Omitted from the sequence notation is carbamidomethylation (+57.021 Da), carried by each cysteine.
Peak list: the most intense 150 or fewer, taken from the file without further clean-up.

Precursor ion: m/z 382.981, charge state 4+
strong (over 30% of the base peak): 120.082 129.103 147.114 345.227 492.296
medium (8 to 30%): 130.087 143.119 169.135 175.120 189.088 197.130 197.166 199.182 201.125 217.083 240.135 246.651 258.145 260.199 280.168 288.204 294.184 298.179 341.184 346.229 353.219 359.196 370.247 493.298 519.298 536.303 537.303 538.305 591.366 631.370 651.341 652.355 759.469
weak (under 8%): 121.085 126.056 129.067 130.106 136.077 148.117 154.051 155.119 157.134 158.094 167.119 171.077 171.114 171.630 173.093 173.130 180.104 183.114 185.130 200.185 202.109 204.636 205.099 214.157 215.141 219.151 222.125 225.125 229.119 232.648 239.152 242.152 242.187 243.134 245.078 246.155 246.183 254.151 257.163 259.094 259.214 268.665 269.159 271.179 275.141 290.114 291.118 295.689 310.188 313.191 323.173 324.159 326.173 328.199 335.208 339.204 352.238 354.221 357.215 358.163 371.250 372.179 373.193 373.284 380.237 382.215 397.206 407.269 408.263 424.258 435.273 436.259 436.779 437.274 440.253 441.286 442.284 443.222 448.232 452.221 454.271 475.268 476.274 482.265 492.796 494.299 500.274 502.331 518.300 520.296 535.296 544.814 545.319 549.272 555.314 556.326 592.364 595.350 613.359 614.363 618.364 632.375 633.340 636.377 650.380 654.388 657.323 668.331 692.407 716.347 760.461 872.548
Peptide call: KQLASELKEELLK, very strong
PTMs: none
Calculated monoisotopic mass: 1527.8872 Da
Backbone bonds with an ion: 10 of 12
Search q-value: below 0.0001
Order not fixed by the main ion series: K1-Q2, S5-E6
Assignments:
120.082: b2-H2O++
129.103: y1-H2O
130.087: y1-NH3
130.106: y1-H2O M+1
147.114: y1
148.117: y1 M+1
239.152: b2-H2O
240.135: b2-NH3
242.187: y2-H2O
257.163: b2
260.199: y2
313.191: QLA internal
352.238: b3-H2O
353.219: b3-NH3
354.221: b3-NH3 M+1
370.247: b3
371.250: b3 M+1
372.179: EEL internal
373.284: y3
380.237: y6++
424.258: b4-NH3
436.779: y7++
441.286: b4
492.296: y8-H2O++
492.796: y8-H2O++ M+1
500.274: ELKE internal
502.331: y4
536.303: y9-NH3++
544.814: y9++
545.319: y9++ M+1
613.359: y5-H2O
614.363: y5-H2O M+1
631.370: y5
632.375: y5 M+1
759.469: y6
872.548: y7

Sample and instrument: Sample organism: Arabidopsis thaliana. Sample details: strain: Col-0; genotype: wild type; material: seedlings (cotyledons); treatment: lincomycin; time: 6 days after sowing; extract: soluble protein fraction. Protease used: trypsin. Data were collected on Q Exactive.